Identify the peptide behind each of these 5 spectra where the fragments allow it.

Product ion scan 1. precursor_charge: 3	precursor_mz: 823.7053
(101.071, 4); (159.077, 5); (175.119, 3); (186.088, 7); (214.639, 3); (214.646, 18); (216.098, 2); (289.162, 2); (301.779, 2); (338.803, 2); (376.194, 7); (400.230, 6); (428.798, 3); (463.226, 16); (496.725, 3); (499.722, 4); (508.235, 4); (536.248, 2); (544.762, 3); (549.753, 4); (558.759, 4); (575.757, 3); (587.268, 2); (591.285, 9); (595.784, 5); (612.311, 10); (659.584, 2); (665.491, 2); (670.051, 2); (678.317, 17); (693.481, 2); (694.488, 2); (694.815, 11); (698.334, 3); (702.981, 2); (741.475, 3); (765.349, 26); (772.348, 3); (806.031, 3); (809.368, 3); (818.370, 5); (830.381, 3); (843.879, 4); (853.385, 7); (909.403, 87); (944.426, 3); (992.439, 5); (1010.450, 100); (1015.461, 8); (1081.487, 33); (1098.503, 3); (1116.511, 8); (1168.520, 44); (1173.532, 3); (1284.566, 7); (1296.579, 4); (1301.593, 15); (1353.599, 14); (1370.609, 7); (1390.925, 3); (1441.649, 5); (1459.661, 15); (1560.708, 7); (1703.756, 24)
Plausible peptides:
#1 DKRPDM[Oxidation]ANATGQSATGSSSQSSNR (prob. 0.75)
Measured neutral mass: 2468.094 Da
Assigned peaks:
(101.071, 4) [Imm-Q]; (159.077, 5) [internal TG]; (175.119, 3) [y(1)]; (186.088, 7) [internal AN]; (214.639, 3) [?]; (214.646, 18) [?]; (216.098, 2) [internal QS]; (289.162, 2) [y(2)]; (301.779, 2) [?]; (338.803, 2) [?]; (376.194, 7) [y(3)]; (400.230, 6) [b(3)]; (428.798, 3) [?]; (463.226, 16) [y(4)]; (496.725, 3) [y(10)-H2O 2+]; (499.722, 4) [b(9)-NH3 2+]; (508.235, 4) [b(9) 2+]; (536.248, 2) [?]; (544.762, 3) [?]; (549.753, 4) [b(10)-H2O 2+]; (558.759, 4) [b(10) 2+]; (575.757, 3) [y(12)-H2O 2+]; (587.268, 2) [b(11) 2+]; (591.285, 9) [y(5)]; (595.784, 5) [?]; (612.311, 10) [b(5)]; (659.584, 2) [?]; (665.491, 2) [?]; (670.051, 2) [?]; (678.317, 17) [y(6)]; (693.481, 2) [?]; (694.488, 2) [?]; (694.815, 11) [b(13) 2+]; (698.334, 3) [?]; (702.981, 2) [?]; (741.475, 3) [?]; (765.349, 26) [y(7)]; (772.348, 3) [b(15)-NH3 2+]; (806.031, 3) [?]; (809.368, 3) [b(16) 2+]; (818.370, 5) [?]; (830.381, 3) [b(7)]; (843.879, 4) [b(17)-H2O 2+]; (853.385, 7) [?]; (909.403, 87) [y(9)]; (944.426, 3) [b(8)]; (992.439, 5) [y(10)-H2O]; (1010.450, 100) [y(10)]; (1015.461, 8) [b(9)]; (1081.487, 33) [y(11)]; (1098.503, 3) [b(10)-H2O]; (1116.511, 8) [b(10)]; (1168.520, 44) [y(12)]; (1173.532, 3) [b(11)]; (1284.566, 7) [b(12)-NH3]; (1296.579, 4) [y(13)]; (1301.593, 15) [b(12)]; (1353.599, 14) [y(14)]; (1370.609, 7) [b(13)-H2O]; (1390.925, 3) [?]; (1441.649, 5) [b(14)-H2O]; (1459.661, 15) [b(14)]; (1560.708, 7) [b(15)]; (1703.756, 24) [?]

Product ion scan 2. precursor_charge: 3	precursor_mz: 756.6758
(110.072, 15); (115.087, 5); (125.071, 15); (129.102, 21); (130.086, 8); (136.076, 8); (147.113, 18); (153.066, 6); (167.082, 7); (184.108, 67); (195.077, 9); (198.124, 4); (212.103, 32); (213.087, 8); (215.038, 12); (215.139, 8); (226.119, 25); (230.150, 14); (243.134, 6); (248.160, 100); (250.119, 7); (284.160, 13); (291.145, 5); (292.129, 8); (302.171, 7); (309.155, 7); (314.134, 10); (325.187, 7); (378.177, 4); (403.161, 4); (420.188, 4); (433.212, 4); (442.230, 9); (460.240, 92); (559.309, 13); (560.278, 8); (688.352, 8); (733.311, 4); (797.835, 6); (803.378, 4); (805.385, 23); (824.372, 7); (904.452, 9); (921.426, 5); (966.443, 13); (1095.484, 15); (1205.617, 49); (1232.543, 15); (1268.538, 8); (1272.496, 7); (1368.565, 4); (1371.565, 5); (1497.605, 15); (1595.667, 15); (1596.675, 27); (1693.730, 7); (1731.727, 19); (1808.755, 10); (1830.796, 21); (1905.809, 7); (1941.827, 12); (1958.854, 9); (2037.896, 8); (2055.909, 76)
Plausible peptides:
#1 NPPQVTC[Carbamidomethyl]THHEYDEVPDTK at M+1 (prob. 0.98)
Formula: C96H143N27O35S
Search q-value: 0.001
Measured neutral mass: 2267.006 Da (M+1 peak)
Residues whose order the peaks leave open: N1-P2, T6-H9, P16-D17
Assigned peaks:
(110.072, 15) [Imm-H]; (115.087, 5) [?]; (125.071, 15) [?]; (129.102, 21) [y(1)-H2O]; (130.086, 8) [y(1)-NH3]; (136.076, 8) [Imm-Y]; (147.113, 18) [y(1)]; (153.066, 6) [?]; (167.082, 7) [?]; (184.108, 67) [a(2)]; (195.077, 9) [b(2)-NH3]; (198.124, 4) [internal PQ-CO]; (212.103, 32) [b(2)]; (213.087, 8) [internal PD]; (215.038, 12) [?]; (215.139, 8) [?]; (226.119, 25) [internal PQ]; (230.150, 14) [y(2)-H2O]; (243.134, 6) [?]; (248.160, 100) [y(2)]; (250.119, 7) [?]; (284.160, 13) [?]; (291.145, 5) [b(3)-H2O]; (292.129, 8) [b(3)-NH3]; (302.171, 7) [?]; (309.155, 7) [b(3)]; (314.134, 10) [internal PDT]; (325.187, 7) [internal PQV]; (378.177, 4) [?]; (403.161, 4) [?]; (420.188, 4) [b(4)-NH3]; (433.212, 4) [?]; (442.230, 9) [y(4)-H2O]; (460.240, 92) [y(4)]; (559.309, 13) [y(5)]; (560.278, 8) [?]; (688.352, 8) [y(6)]; (733.311, 4) [?]; (797.835, 6) [?]; (803.378, 4) [y(7)]; (805.385, 23) [?]; (824.372, 7) [?]; (904.452, 9) [?]; (921.426, 5) [?]; (966.443, 13) [y(8)]; (1095.484, 15) [y(9)]; (1205.617, 49) [?]; (1232.543, 15) [y(10)]; (1268.538, 8) [?]; (1272.496, 7) [?]; (1368.565, 4) [?]; (1371.565, 5) [?]; (1497.605, 15) [?]; (1595.667, 15) [?]; (1596.675, 27) [?]; (1693.730, 7) [?]; (1731.727, 19) [y(14)]; (1808.755, 10) [?]; (1830.796, 21) [y(15)]; (1905.809, 7) [?]; (1941.827, 12) [y(16)-NH3]; (1958.854, 9) [y(16)]; (2037.896, 8) [y(17)-H2O]; (2055.909, 76) [y(17)]

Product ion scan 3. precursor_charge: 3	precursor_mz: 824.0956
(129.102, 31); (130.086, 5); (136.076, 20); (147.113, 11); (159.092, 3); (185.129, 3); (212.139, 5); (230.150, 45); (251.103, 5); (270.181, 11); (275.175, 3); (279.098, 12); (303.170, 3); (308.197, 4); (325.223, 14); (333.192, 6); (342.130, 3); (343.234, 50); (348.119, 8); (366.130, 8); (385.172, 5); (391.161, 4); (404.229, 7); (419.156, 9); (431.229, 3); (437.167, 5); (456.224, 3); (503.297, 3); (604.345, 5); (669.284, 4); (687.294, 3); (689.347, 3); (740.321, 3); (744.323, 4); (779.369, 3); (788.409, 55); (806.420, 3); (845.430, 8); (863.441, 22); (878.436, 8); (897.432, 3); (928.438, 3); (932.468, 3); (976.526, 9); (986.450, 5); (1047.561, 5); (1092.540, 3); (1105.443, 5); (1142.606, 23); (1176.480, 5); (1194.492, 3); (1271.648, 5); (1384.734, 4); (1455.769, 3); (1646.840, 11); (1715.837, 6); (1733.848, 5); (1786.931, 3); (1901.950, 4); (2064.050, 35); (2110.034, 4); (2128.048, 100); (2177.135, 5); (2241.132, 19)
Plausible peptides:
#1 TKIPEEIMAALEPIKDNEEAVK at M+2 (prob. 0.90)
Formula: C108H182N26O37S
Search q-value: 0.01
Measured neutral mass: 2469.265 Da (M+2 peak)
Residues whose order the peaks leave open: T1-K2, P4-A9, P13-I14, K15-D16, N17-V21
Assigned peaks:
(129.102, 31) [y(1)-H2O]; (130.086, 5) [y(1)-NH3]; (136.076, 20) [?]; (147.113, 11) [y(1)]; (159.092, 3) [?]; (185.129, 3) [?]; (212.139, 5) [b(2)-H2O]; (230.150, 45) [b(2)]; (251.103, 5) [?]; (270.181, 11) [?]; (275.175, 3) [?]; (279.098, 12) [?]; (303.170, 3) [?]; (308.197, 4) [?]; (325.223, 14) [b(3)-H2O]; (333.192, 6) [?]; (342.130, 3) [?]; (343.234, 50) [b(3)]; (348.119, 8) [?]; (366.130, 8) [?]; (385.172, 5) [?]; (391.161, 4) [?]; (404.229, 7) [?]; (419.156, 9) [?]; (431.229, 3) [?]; (437.167, 5) [?]; (456.224, 3) [?]; (503.297, 3) [?]; (604.345, 5) [?]; (669.284, 4) [?]; (687.294, 3) [?]; (689.347, 3) [y(6)]; (740.321, 3) [?]; (744.323, 4) [?]; (779.369, 3) [?]; (788.409, 55) [?]; (806.420, 3) [?]; (845.430, 8) [?]; (863.441, 22) [?]; (878.436, 8) [?]; (897.432, 3) [?]; (928.438, 3) [?]; (932.468, 3) [y(8)]; (976.526, 9) [?]; (986.450, 5) [?]; (1047.561, 5) [?]; (1092.540, 3) [?]; (1105.443, 5) [?]; (1142.606, 23) [y(10)]; (1176.480, 5) [?]; (1194.492, 3) [?]; (1271.648, 5) [y(11)]; (1384.734, 4) [y(12)]; (1455.769, 3) [y(13)]; (1646.840, 11) [?]; (1715.837, 6) [?]; (1733.848, 5) [?]; (1786.931, 3) [?]; (1901.950, 4) [?]; (2064.050, 35) [?]; (2110.034, 4) [?]; (2128.048, 100) [?]; (2177.135, 5) [?]; (2241.132, 19) [?]

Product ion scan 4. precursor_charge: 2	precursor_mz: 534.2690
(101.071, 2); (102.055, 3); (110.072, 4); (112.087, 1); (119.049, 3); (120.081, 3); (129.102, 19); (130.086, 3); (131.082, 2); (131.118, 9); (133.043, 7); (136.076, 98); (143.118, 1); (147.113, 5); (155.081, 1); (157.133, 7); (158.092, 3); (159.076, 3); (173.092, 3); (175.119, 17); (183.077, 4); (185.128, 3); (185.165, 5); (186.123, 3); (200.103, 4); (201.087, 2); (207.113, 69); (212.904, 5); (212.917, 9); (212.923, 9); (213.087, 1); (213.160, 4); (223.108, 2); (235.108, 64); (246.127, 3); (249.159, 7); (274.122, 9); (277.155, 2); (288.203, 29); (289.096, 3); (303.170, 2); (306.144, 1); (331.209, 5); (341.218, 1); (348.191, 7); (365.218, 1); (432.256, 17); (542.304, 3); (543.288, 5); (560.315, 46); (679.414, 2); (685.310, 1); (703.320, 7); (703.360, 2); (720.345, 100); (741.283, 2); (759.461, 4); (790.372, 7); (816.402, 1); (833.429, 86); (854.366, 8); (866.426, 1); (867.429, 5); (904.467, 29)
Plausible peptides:
#1 YALC[Carbamidomethyl]QTK[Formyl]R (prob. 0.90)
Formula: C45H74N14O14S
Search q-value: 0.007
Measured neutral mass: 1066.523 Da
Residues whose order the peaks leave open: none
Assigned peaks:
(101.071, 2) [Imm-Q]; (102.055, 3) [?]; (110.072, 4) [?]; (112.087, 1) [Imm-R-NH3]; (119.049, 3) [?]; (120.081, 3) [?]; (129.102, 19) [?]; (130.086, 3) [?]; (131.082, 2) [?]; (131.118, 9) [?]; (133.043, 7) [Imm-C(cam)]; (136.076, 98) [Imm-Y]; (143.118, 1) [?]; (147.113, 5) [?]; (155.081, 1) [?]; (157.133, 7) [internal AL-CO]; (158.092, 3) [y(1)-NH3]; (159.076, 3) [?]; (173.092, 3) [?]; (175.119, 17) [y(1)]; (183.077, 4) [?]; (185.128, 3) [internal AL]; (185.165, 5) [?]; (186.123, 3) [?]; (200.103, 4) [?]; (201.087, 2) [?]; (207.113, 69) [a(2)]; (212.904, 5) [?]; (212.917, 9) [?]; (212.923, 9) [?]; (213.087, 1) [?]; (213.160, 4) [?]; (223.108, 2) [?]; (235.108, 64) [b(2)]; (246.127, 3) [internal LC[Carbamidomethyl]-CO]; (249.159, 7) [?]; (274.122, 9) [internal LC[Carbamidomethyl]]; (277.155, 2) [?]; (288.203, 29) [?]; (289.096, 3) [internal C[Carbamidomethyl]Q]; (303.170, 2) [?]; (306.144, 1) [?]; (331.209, 5) [y(2)]; (341.218, 1) [?]; (348.191, 7) [b(3)]; (365.218, 1) [?]; (432.256, 17) [y(3)]; (542.304, 3) [y(4)-H2O]; (543.288, 5) [y(4)-NH3]; (560.315, 46) [y(4)]; (679.414, 2) [?]; (685.310, 1) [?]; (703.320, 7) [y(5)-NH3]; (703.360, 2) [?]; (720.345, 100) [y(5)]; (741.283, 2) [?]; (759.461, 4) [?]; (790.372, 7) [?]; (816.402, 1) [y(6)-NH3]; (833.429, 86) [y(6)]; (854.366, 8) [?]; (866.426, 1) [?]; (867.429, 5) [?]; (904.467, 29) [y(7)]

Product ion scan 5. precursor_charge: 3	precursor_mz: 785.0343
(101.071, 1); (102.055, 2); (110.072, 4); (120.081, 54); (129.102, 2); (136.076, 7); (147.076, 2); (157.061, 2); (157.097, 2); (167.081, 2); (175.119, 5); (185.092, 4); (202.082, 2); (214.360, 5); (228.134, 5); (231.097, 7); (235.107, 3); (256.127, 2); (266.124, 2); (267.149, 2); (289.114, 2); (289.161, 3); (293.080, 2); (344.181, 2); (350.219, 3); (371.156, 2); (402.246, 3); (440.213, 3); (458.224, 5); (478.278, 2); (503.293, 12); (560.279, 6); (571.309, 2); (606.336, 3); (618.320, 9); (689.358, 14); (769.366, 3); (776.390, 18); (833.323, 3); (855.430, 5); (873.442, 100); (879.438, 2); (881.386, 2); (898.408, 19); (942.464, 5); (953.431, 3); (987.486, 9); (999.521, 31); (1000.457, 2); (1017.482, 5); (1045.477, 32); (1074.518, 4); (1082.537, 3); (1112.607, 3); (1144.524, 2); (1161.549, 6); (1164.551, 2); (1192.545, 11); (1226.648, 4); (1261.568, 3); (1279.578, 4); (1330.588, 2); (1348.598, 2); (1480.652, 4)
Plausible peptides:
#1 VLHQQM[Dioxidation]EFFSSNPSADTLNR (prob. 0.90)
Formula: C100H153N29O35S
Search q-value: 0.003
Measured neutral mass: 2352.081 Da
Residues whose order the peaks leave open: V1-H3
Assigned peaks:
(101.071, 1) [Imm-Q]; (102.055, 2) [Imm-E]; (110.072, 4) [Imm-H]; (120.081, 54) [Imm-F]; (129.102, 2) [?]; (136.076, 7) [?]; (147.076, 2) [?]; (157.061, 2) [?]; (157.097, 2) [internal PS-CO]; (167.081, 2) [internal PS-H2O]; (175.119, 5) [y(1)]; (185.092, 4) [internal PS]; (202.082, 2) [internal SN]; (214.360, 5) [?]; (228.134, 5) [internal LN]; (231.097, 7) [?]; (235.107, 3) [internal FS]; (256.127, 2) [internal PSA]; (266.124, 2) [internal HQ]; (267.149, 2) [?]; (289.114, 2) [internal SSN]; (289.161, 3) [y(2)]; (293.080, 2) [internal M[Dioxidation]E]; (344.181, 2) [?]; (350.219, 3) [b(3)]; (371.156, 2) [internal PSAD]; (402.246, 3) [y(3)]; (440.213, 3) [?]; (458.224, 5) [?]; (478.278, 2) [b(4)]; (503.293, 12) [y(4)]; (560.279, 6) [?]; (571.309, 2) [?]; (606.336, 3) [b(5)]; (618.320, 9) [y(5)]; (689.358, 14) [y(6)]; (769.366, 3) [b(6)]; (776.390, 18) [y(7)]; (833.323, 3) [?]; (855.430, 5) [y(8)-H2O]; (873.442, 100) [y(8)]; (879.438, 2) [?]; (881.386, 2) [b(7)-NH3]; (898.408, 19) [b(7)]; (942.464, 5) [?]; (953.431, 3) [?]; (987.486, 9) [y(9)]; (999.521, 31) [?]; (1000.457, 2) [?]; (1017.482, 5) [a(8)]; (1045.477, 32) [b(8)]; (1074.518, 4) [y(10)]; (1082.537, 3) [?]; (1112.607, 3) [?]; (1144.524, 2) [y(11)-NH3]; (1161.549, 6) [y(11)]; (1164.551, 2) [a(9)]; (1192.545, 11) [b(9)]; (1226.648, 4) [?]; (1261.568, 3) [b(10)-H2O]; (1279.578, 4) [b(10)]; (1330.588, 2) [?]; (1348.598, 2) [b(11)-H2O]; (1480.652, 4) [b(12)]

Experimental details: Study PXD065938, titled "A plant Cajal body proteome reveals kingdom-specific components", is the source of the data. The sample was prepared from Nicotiana benthamiana. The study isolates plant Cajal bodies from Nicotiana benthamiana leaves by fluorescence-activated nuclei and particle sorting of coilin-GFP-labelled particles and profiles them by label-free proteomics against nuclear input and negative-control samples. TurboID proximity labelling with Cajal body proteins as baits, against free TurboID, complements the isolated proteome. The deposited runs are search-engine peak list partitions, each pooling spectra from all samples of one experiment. The digest was prepared with trypsin. Multiply charged fragments may be listed at their singly charged m/z, since the data were charge-deconvoluted.